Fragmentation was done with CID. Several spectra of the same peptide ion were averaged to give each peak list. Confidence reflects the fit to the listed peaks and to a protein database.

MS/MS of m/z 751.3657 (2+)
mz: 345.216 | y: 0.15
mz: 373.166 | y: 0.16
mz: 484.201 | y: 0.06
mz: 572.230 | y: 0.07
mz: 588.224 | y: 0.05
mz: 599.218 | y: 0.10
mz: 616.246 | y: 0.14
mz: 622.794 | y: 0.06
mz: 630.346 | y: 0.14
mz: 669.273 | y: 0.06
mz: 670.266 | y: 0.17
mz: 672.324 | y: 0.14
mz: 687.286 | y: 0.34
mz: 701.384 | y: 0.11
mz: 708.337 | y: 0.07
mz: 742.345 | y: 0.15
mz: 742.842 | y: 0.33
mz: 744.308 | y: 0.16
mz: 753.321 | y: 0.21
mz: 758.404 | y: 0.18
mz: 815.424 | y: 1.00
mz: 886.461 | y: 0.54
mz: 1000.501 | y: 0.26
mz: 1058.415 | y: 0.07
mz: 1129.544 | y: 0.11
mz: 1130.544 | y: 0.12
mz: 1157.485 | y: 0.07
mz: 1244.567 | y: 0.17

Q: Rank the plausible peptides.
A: SAVDENAGGADAVAVR (almost certain)

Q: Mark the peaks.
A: 345.22 = y3 | 373.17 = b4 | 484.20 = b5-H2O | 599.22 = b6-NH3 | 616.25 = b6 | 622.79 = y13²⁺ | 630.35 = y6 | 669.27 = b7-H2O | 670.27 = b7-NH3 | 672.32 = y14²⁺ | 687.29 = b7 | 701.38 = y7 | 742.35 = precursor-H2O²⁺ | 742.84 = precursor-NH3²⁺ | 744.31 = b8 | 758.40 = y8 | 815.42 = y9 | 886.46 = y10 | 1000.50 = y11 | 1058.42 = b12 | 1129.54 = y12 | 1130.54 = y12+i | 1157.49 = b13 | 1244.57 = y13

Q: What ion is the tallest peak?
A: The peak at m/z 815.424 comes from y9, that is, the last 9 residues (GGADAVAVR), charge 1+.

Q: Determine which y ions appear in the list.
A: y3, y6, y7, y8, y9, y10, y11, y12, y13 and y14.